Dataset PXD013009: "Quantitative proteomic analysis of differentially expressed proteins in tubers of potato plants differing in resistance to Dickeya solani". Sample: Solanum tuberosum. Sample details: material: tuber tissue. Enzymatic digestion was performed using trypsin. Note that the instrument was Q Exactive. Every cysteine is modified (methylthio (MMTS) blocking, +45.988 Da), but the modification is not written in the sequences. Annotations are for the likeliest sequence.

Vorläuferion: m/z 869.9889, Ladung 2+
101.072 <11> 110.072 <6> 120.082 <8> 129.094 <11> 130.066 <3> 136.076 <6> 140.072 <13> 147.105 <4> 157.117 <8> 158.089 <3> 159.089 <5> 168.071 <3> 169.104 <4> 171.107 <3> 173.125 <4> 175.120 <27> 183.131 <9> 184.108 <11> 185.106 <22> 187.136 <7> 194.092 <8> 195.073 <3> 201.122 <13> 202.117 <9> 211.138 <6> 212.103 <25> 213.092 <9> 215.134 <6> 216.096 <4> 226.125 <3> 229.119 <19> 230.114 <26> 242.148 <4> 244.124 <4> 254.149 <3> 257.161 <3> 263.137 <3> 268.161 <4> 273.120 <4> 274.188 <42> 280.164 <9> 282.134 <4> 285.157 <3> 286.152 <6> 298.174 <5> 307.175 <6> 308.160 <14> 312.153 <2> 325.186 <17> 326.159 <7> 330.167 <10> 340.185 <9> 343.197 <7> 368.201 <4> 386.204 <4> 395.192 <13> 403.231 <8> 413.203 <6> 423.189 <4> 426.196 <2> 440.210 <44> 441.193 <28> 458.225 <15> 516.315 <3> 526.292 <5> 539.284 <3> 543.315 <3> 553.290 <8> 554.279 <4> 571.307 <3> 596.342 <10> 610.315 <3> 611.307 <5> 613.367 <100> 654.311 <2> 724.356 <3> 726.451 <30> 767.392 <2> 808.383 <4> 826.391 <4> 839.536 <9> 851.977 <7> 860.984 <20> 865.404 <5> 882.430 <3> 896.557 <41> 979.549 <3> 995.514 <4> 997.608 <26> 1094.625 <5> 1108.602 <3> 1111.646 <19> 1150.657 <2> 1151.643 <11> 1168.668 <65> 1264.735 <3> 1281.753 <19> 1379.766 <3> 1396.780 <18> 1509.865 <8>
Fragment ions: 175.120 y1, 274.188 y2, 403.231 y3, 516.315 y4, 613.367 y5, 726.451 y6, 839.536 y7, 896.557 y8, 997.608 y9, 1111.646 y10, 1168.668 y11, 1281.753 y12, 1396.780 y13, 1509.865 y14, 230.114 b2, 343.197 b3, 458.225 b4, 571.307 b5, 257.161 y2-NH3, 386.204 y3-NH3, 596.342 y5-NH3, 1094.625 y10-NH3, 1150.657 y11-H2O, 1151.643 y11-NH3, 1264.735 y12-NH3, 212.103 b2-H2O, 325.186 b3-H2O, 440.210 b4-H2O, 554.279 b5-NH3, 610.315 b6-H2O, 611.307 b6-NH3, 724.356 b7-H2O, 826.391 b8-NH3, 882.430 b9-H2O, 995.514 b10-H2O, 1108.602 b11-H2O, 101.072 a1, 202.117 a2, 543.315 a5, 860.984 parent-H2O 2+, 201.122 internal LD-CO, 216.096 internal NT, 229.119 internal LD, 273.120 internal GNT, 285.157 internal LGN, 312.153 internal TLD-H2O, 330.167 internal TLD, 340.185 internal PLE
Top hit: QTLDLGNTGLLPLEVR
Est. probability: 99%
PTMs: none
Elemental formula: C76H131N21O25
Precursor error: +0.4 ppm
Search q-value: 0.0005
Observed mass: 1737.963 Da